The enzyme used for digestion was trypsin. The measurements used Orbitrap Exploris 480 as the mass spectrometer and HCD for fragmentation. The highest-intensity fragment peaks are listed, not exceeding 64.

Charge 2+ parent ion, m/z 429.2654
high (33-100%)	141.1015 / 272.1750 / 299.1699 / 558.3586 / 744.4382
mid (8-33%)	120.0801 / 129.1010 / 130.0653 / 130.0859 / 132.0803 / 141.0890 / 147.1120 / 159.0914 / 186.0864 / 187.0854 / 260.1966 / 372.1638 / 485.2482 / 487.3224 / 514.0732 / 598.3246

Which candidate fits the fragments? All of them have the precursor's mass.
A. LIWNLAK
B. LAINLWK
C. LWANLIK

C = LWANLIK.

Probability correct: 0.99
Annotation: y1 147.11, y2 260.20, y4 487.32, y5 558.36, y6 744.44, b4 485.25, y1-H2O 129.10, y1-NH3 130.09, a2 272.18, internal-AN 186.09, internal-ANL 299.17, internal-WAN 372.16, imm W 159.09